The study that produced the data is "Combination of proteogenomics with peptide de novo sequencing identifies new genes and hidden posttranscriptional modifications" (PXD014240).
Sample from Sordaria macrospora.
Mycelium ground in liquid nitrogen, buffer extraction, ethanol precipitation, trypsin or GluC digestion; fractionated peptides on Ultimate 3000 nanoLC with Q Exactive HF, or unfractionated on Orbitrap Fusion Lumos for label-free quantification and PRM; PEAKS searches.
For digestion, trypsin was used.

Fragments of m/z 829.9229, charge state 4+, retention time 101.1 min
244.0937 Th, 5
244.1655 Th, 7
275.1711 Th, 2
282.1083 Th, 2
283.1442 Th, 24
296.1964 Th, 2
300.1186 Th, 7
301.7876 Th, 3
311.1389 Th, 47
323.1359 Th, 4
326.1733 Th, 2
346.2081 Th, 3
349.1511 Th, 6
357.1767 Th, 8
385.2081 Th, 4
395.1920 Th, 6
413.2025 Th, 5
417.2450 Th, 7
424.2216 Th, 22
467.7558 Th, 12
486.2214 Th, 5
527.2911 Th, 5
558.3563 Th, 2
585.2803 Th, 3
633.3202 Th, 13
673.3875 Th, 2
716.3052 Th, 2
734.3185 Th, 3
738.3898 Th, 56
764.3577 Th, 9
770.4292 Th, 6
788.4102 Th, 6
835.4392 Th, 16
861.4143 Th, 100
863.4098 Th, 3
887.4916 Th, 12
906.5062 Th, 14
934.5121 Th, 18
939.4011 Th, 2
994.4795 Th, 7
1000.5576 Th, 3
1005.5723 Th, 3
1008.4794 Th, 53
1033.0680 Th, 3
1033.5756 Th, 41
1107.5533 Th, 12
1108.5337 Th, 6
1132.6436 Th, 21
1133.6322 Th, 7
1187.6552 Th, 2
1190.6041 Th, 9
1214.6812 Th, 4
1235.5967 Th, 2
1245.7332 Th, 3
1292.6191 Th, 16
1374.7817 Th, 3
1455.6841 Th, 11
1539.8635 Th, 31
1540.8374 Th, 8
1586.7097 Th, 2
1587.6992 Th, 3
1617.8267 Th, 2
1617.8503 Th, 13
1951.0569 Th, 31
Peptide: AAIRDPNPVVVLENELMYGQVFPMSEAAQK
Confidence: very high, 99%
PTMs: none; Formula: C147H234N38O45S2; Mass error: -0.2 ppm; Bonds covered: 21 of 29; Taxon: Sordaria macrospora; Neutral mass: 3315.662 Da; Order not fixed by the main ion series: A1-D5, P6-N7, N14-E15, S25-E26, Q29-K30
Identified fragments:
int. EN: 244.09
y2: 275.17
int. PVV: 296.20
y3: 346.21
int. YGQ: 349.15
int. LEN: 357.18
y4: 417.25
b9(2+): 467.76
int. LENE: 486.22
b5: 527.29
y6: 633.32
b7: 738.39
y7: 764.36
b8: 835.44
y8: 861.41
b9: 934.51
y9: 1008.48
b10: 1033.58
y10: 1107.55
b11: 1132.64
y11: 1235.60
b12: 1245.73
y12: 1292.62
b13: 1374.78
y13: 1455.68
y14: 1586.71
b15: 1617.85
Probably mixed in: YFILPDSLPLDTLLVDDSVKPK, charge 3, m/z 830.12; its peaks: y2 244.17, b2 311.14, b3 424.22, y5 558.36, y6 673.39, y7 788.41, y9 1000.56, y14 1539.86